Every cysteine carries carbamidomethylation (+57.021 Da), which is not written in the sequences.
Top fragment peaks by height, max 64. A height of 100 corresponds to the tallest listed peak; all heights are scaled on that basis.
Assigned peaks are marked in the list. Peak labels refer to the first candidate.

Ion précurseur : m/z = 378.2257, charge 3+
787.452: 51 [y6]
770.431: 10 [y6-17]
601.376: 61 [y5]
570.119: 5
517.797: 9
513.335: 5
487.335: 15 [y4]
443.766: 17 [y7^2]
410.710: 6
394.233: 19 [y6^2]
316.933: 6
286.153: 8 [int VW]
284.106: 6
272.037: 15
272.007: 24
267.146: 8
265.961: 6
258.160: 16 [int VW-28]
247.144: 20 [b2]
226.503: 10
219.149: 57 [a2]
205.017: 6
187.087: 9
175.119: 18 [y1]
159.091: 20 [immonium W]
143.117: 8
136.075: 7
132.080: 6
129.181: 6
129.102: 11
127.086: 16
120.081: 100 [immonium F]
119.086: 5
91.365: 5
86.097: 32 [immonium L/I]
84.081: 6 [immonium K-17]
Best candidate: VFVWNAIKR (99%)
Mods: none | Elemental formula: C55H85N15O11 | Error: -0.0 ppm | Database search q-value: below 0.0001 | Protein match: Nod factor export ATP-binding protein I (BATR1942_00940, A0ABM5LTR4) | Taxon: Bacillus atrophaeus | Precursor neutral mass: 1131.655 Da | Residues whose order the peaks leave open: V1-F2, A6-K8

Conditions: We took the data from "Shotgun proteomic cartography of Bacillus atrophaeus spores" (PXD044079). The origin of the sample is Bacillus atrophaeus ATCC 9372. Proteolytic enzyme: trypsin. Recorded on Q Exactive HF.